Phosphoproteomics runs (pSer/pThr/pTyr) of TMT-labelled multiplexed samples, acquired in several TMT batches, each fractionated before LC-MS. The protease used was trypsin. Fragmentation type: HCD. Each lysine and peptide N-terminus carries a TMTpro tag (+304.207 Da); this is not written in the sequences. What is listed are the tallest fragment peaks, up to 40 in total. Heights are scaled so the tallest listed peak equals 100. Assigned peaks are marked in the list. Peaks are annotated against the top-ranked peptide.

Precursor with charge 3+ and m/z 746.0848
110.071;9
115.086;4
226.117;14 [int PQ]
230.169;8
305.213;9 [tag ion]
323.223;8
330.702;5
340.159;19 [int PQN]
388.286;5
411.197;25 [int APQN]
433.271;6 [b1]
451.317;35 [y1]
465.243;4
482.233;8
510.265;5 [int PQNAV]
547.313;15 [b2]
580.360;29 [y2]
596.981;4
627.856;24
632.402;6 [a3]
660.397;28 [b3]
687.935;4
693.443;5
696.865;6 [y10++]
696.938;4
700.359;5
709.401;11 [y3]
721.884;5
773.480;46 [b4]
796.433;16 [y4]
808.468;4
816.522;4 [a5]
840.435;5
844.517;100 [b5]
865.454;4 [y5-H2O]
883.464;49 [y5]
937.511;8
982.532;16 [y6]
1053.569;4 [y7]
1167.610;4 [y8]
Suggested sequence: QNLLAPQNAVSSEEK (confident, 99%)
Error: -1.4 ppm
Explained intensity: 79%
Neutral mass: 2235.233 Da
Order not shown by the fragments: P6-Q7